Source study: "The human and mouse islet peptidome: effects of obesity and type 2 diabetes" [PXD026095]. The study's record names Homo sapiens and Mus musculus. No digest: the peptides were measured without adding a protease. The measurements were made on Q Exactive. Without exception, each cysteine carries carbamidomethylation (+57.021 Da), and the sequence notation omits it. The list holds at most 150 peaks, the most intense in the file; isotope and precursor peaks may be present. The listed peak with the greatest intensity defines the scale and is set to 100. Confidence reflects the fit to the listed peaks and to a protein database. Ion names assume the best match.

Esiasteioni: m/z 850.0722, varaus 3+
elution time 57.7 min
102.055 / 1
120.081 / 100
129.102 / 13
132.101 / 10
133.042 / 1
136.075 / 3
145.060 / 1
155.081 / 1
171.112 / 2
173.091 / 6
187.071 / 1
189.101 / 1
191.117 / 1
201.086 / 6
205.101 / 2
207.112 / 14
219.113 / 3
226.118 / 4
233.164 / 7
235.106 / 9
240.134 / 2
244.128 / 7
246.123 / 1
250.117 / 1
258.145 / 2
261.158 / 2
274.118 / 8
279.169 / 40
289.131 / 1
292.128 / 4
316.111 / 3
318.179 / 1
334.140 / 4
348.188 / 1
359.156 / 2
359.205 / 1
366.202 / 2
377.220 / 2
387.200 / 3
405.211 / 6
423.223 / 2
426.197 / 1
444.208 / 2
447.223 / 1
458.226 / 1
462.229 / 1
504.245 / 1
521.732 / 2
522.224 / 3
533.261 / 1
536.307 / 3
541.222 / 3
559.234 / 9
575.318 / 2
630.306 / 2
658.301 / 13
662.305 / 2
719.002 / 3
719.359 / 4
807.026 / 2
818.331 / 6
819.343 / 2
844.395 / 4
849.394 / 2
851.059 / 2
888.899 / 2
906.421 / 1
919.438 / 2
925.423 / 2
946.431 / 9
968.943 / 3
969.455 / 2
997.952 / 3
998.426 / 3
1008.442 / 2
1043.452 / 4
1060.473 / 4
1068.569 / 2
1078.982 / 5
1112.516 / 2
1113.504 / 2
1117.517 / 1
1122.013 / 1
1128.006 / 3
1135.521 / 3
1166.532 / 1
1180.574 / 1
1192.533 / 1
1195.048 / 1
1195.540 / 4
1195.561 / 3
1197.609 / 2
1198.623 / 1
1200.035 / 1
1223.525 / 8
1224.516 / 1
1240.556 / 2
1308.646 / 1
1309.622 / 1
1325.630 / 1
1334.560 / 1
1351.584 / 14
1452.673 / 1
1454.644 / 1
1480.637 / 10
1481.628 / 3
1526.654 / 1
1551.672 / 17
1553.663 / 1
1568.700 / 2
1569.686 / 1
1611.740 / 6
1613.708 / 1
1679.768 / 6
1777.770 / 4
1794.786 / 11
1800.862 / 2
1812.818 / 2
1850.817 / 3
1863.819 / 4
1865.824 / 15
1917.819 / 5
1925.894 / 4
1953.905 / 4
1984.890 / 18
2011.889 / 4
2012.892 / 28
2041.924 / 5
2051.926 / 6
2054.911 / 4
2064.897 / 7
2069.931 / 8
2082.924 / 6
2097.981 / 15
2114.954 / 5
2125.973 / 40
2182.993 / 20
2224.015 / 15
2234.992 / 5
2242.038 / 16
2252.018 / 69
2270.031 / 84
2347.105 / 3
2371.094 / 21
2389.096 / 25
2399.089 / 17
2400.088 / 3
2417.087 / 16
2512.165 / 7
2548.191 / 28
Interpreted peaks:
132.101  y_1+
279.169  y_2+
366.202  y_3+
423.223  y_4+
536.307  y_5+
1068.569  y_10+
1197.609  y_11+
201.086  b_2+
316.111  b_3+
444.208  b_4+
559.234  b_5+
658.301  b_6+
818.331  b_7+
946.431  b_8+
1060.473  b_9+
1223.525  b_10+
1351.584  b_11+
1480.637  b_12+
1551.672  b_13+
1679.768  b_14+
1794.786  b_15+
1865.824  b_16+
2012.892  b_17+
2125.973  b_18+
2182.993  b_19+
2270.031  b_20+
1135.521  b_20++
2417.087  b_21+
261.158  y_2-H2O+
348.188  y_3-H2O+
405.211  y_4-H2O+
1180.574  y_11-NH3+
1308.646  y_12-NH3+
426.197  b_4-H2O+
541.222  b_5-H2O+
1043.452  b_9-NH3+
521.732  b_9-H2O++
522.224  b_9-NH3++
1334.560  b_11-NH3+
1777.770  b_15-NH3+
888.899  b_15-H2O++
997.952  b_17-H2O++
998.426  b_17-NH3++
2252.018  b_20-H2O+
2399.089  b_21-H2O+
1200.035  b_21-H2O++
173.091  a_2+
630.306  a_6+
1195.540  a_10+
1984.890  a_17+
2097.981  a_18+
2242.038  a_20+
2389.096  a_21+
844.395  precursor-NH3+++
2548.191  precursor+
145.060  internal GS
171.112  internal LG
187.071  internal DA
191.117  internal AF-CO
207.112  internal SF-CO
219.113  internal AF
235.106  internal SF
240.134  internal LGS-H2O
244.128  internal DK
258.145  internal LGS
289.131  internal CK
292.128  internal YQ
318.179  internal FLG
334.140  internal DAF
359.156  internal DKD
447.223  internal DAFL
458.226  internal DKDV
462.229  internal KDAF
102.055  immonium E
120.081  immonium F
133.042  immonium C(cam)
136.075  immonium Y
1198.623  y_11+ iso1
1481.628  b_12+ iso1
2400.088  b_21-H2O+ iso1
Peptide: AEDKDVCKNYQEAKDAFLGSFL (firm, 99%)
PTMs: only the fixed ones | Matched intensity: 77% | Cleavages seen: 20 of 21 | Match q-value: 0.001 | Protein match: Albumin (ALB, P02769) | Protein positions: 333-354 | Organism: Bos taurus | Neutral mass: 2547.195 Da | Residues the ladder does not order: A1-E2